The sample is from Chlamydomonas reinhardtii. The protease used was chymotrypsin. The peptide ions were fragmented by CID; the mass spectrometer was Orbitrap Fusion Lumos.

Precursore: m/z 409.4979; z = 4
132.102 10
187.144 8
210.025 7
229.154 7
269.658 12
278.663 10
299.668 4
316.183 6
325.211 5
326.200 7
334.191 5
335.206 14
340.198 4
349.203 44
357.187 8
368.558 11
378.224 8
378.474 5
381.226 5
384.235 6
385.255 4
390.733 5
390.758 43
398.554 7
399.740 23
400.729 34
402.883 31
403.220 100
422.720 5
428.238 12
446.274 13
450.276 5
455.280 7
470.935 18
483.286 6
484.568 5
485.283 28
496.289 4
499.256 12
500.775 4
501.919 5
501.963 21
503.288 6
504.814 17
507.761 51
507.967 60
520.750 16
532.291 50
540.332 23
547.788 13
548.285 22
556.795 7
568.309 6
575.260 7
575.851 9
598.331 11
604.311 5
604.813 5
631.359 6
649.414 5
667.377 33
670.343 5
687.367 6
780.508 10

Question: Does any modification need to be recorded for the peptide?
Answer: No, nothing to report.

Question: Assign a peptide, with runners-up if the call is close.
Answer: RAEKAAVEPPRLGKL
Confidence in the match: high, 99%
Runners-up: none

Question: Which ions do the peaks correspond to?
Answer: 132.102 is y1 | 269.658 is b5-H2O²⁺ | 278.663 is b5²⁺ | 357.187 is b3 | 384.235 is y11³⁺ | 390.758 is y7²⁺ | 428.238 is b8²⁺ | 446.274 is y8-H2O²⁺ | 455.280 is y8²⁺ | 485.283 is b4 | 501.963 is b14³⁺ | 504.814 is y9²⁺ | 540.332 is y10²⁺ | 575.851 is y11²⁺ | 649.414 is int PPRLGK | 780.508 is y7

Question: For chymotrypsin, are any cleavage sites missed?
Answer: Missed after L12; count 1.